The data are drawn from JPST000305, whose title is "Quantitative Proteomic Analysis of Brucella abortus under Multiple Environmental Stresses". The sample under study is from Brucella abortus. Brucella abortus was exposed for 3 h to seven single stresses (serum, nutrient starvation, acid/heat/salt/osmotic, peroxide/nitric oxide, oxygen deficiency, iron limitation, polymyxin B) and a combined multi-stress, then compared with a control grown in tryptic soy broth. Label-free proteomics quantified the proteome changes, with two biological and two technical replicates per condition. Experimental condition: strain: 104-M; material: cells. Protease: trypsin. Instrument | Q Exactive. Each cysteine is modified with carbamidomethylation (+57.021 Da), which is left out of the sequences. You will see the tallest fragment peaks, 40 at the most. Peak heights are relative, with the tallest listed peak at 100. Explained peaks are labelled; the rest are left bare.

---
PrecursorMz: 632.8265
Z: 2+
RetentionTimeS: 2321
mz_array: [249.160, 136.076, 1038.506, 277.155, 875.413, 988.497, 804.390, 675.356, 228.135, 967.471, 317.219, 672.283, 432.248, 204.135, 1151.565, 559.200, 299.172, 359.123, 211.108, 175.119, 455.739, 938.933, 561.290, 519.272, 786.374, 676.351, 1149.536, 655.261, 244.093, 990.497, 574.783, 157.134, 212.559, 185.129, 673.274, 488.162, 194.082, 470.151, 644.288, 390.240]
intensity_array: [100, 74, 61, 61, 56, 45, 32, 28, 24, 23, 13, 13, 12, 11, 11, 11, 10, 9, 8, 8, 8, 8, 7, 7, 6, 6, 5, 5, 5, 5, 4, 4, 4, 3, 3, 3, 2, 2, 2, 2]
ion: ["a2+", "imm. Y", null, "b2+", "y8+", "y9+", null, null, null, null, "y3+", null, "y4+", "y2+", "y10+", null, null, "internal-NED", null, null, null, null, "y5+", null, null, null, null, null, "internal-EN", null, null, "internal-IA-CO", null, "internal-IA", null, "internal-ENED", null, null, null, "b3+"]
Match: IYIAENEDIGK (prob. 99%)
PTMs: none; Calculated monoisotopic mass: 1263.6347 Da; Precursor error: +3.0 ppm; Bond coverage: 7 of 10; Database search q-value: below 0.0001; Protein: Transcriptional regulator, hypothetical (BruAb1_0100, Q57FR8); Residues: 44-54; Neutral mass: 1263.638 Da; Order not fixed by the main ion series: A4-N6, G10-K11
Probably co-isolated: VQAYEGVCIAR [z=2] - y1+ = 175.119; b2+ = 228.135; b3+ = 299.172; y4+ = 519.272; y8+ = 967.471; y9+ = 1038.506